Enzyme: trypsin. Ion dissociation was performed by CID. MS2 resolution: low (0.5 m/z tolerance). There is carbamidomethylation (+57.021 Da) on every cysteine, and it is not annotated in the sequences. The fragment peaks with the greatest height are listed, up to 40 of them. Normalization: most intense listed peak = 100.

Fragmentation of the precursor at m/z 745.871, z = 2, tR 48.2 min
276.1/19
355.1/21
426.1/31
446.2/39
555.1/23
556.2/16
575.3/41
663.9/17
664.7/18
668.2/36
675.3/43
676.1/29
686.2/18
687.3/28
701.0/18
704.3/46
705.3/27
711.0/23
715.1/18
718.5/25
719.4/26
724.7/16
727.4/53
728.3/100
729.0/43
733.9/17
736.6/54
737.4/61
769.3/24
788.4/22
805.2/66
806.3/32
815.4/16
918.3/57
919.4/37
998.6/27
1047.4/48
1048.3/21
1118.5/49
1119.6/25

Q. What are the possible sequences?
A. EGSVAELTEEGLTR - 0.99

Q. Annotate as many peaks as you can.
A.
ion	m/z
y2	276.1
y4	446.2
y5	575.3
y6	704.3
y7	805.2
y8	918.3
y9	1047.4
y10	1118.5
b7	686.2
y6-NH3	687.3
y7-NH3	788.4
b4-H2O	355.1
b5-H2O	426.1
b6-H2O	555.1
b8-H2O	769.3
parent-H2O(2+)	736.6
y6 M+1	705.3
y7 M+1	806.3
y8 M+1	919.4
y9 M+1	1048.3
y10 M+1	1119.6